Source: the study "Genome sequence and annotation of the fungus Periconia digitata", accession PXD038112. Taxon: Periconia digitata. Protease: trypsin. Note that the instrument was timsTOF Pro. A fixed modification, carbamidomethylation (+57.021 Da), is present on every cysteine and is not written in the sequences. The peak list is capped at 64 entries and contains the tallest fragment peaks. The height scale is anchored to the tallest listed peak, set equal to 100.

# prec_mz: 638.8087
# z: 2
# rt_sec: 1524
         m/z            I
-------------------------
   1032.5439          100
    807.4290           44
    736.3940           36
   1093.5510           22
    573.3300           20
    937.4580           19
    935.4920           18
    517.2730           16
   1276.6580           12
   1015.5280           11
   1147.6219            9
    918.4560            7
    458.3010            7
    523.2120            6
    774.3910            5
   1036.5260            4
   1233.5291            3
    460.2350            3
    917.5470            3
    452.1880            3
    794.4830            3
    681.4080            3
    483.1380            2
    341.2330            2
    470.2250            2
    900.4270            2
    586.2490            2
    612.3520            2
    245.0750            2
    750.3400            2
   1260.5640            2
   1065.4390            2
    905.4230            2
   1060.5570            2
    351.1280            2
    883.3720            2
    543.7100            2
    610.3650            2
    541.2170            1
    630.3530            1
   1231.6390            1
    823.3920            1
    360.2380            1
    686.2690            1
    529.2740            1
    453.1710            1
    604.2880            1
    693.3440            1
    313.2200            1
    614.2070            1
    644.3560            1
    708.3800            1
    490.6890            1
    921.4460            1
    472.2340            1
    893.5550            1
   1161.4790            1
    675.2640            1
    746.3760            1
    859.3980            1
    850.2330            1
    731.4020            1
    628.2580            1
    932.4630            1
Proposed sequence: EDPQAYDVLAR
Probability: 99%
Precursor mass error: -5.2 ppm | Intensity explained: 61% | Protein: Trimethyllysine dioxygenase (PDIGIT_LOCUS13484, A0A9W4XQW0) | Residues: 285-295 | Protein's organism: Periconia digitata | Observed mass: 1275.603 Da | Residues the ladder does not order: E1-D2, V8-R11
Identified fragments:
  245.08 b2+
  458.30 y4+
  523.21 b5-H2O+
  541.22 b5+
  573.33 y5+
  686.27 b6-H2O+
  736.39 y6+
  807.43 y7+
  918.46 y8-NH3+
  935.49 y8+
  1015.53 y9-NH3+
  1032.54 y9+
Probably mixed in: AIGVYNLSPDTK, charge 2, m/z 639.34; its peaks: y4+ 460.24, b7+ 731.40, y7+ 774.39, y8+ 937.46, y9+ 1036.53, y10+ 1093.55